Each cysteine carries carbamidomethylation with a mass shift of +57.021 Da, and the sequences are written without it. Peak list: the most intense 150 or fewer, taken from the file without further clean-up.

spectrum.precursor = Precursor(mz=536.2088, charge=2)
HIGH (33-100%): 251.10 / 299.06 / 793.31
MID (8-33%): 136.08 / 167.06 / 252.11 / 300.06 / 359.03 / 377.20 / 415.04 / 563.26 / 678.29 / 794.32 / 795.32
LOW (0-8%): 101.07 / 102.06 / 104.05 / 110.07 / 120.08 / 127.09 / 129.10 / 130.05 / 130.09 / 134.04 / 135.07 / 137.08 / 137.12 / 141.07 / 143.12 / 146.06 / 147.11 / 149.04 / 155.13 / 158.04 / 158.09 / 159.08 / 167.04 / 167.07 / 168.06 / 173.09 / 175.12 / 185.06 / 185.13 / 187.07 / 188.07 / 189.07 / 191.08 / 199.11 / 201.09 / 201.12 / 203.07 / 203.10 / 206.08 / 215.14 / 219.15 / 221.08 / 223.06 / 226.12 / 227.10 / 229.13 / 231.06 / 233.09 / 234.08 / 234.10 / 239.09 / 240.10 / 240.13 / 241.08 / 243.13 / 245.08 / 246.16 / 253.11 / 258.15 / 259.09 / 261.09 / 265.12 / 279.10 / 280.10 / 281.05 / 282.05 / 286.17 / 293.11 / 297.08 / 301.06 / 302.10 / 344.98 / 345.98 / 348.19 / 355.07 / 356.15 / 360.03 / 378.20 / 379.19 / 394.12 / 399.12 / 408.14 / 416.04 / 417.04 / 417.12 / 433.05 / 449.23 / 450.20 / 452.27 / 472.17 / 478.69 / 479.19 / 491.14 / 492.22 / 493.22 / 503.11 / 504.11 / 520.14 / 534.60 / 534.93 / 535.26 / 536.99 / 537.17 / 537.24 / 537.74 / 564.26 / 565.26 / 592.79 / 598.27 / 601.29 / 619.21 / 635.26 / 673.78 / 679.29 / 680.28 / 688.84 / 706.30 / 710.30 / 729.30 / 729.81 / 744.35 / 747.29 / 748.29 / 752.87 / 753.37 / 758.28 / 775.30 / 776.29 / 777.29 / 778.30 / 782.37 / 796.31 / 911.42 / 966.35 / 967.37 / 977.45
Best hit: DYN[+0.9840]DADMAR (prob. 99%)
Mods: deamidation on N3; Chemical formula: C42H62N12O19S; Error: +5.2 ppm; Explained intensity: 59%; Measured neutral mass: 1070.403 Da
Interpreted peaks: 251.10 is a2, 793.31 is y7, 794.32 is y7 13C, 563.26 is y5, 136.08 is imm. Y, 252.11 is a2 13C, 377.20 is y3, 795.32 is y7 13C2, 678.29 is y6, 279.10 is b2, 492.22 is y4, 564.26 is y5 13C, 776.29 is y7-17, 175.12 is y1, 679.29 is y6 13C, 775.30 is y7-18, 231.06 is N[+0.9840]D internal, 246.16 is y2, 777.29 is y7-17 13C, 378.20 is y3 13C, 493.22 is y4 13C, 253.11 is a2 13C2, 417.12 is N[+0.9840]DAD internal, 203.07 is N[+0.9840]D-28 internal, 478.69 is y8^2, 680.28 is y6 13C2, 137.08 is imm. Y 13C, 229.13 is y2-17, 280.10 is b2 13C, 302.10 is N[+0.9840]DA internal, 261.09 is b2-18, 187.07 is DA internal, 104.05 is imm. M, 158.09 is y1-17, 394.12 is b3, 159.08 is DA-28 internal, 491.14 is b4-18, 778.30 is y7-17 13C2, 479.19 is y8^2 13C

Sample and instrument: Taxonomy: Homo sapiens. Experimental condition: material: FFPE prostate tissue; extract: whole cell protein extract; method: super-SILAC spike-in, SAX fractionation, Q Exactive. The digest was prepared with trypsin. Peptide fragmentation: HCD.